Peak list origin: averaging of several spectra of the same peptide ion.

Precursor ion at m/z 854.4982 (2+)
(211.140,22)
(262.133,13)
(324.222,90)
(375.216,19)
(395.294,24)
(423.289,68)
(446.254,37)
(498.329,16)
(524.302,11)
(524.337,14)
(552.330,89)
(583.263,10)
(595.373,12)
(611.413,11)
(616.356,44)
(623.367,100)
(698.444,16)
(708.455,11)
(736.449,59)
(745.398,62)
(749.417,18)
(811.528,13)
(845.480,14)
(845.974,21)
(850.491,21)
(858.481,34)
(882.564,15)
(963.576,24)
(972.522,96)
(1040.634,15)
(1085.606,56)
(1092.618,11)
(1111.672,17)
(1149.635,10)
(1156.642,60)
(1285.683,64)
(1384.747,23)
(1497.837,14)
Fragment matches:
262.13: y2 +DK
375.22: y3 +L
446.25: y4 +A
616.36: y6 +GL
745.40: y7 +E
858.48: y8 +I
972.52: y9 +N
1085.61: y10 +I
1156.64: y11 +A
1285.68: y12 +E
1384.75: y13 +V
1497.84: y14 +L
749.42: y14^2
211.14: b2 +PI
324.22: b3 +L
423.29: b4 +V
552.33: b5 +E
623.37: b6 +A
736.45: b7 +I
850.49: b8 +N
963.58: b9 +I
1092.62: b10 +E
1149.64: b11 +G
395.29: a4
524.34: a5
595.37: a6
708.46: a7
845.48: precursor-18^2
845.97: precursor-17^2
Candidate: PILVEAINIEGLALDK [99%]
PTMs: none
Chemical formula: C78H134N18O24
Monoisotopic mass: 1706.9818 Da
Explained intensity: 90%
Residues the ladder does not order: P1-I2, D15-K16

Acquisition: Species: Zea mays. The fragments were produced by CID.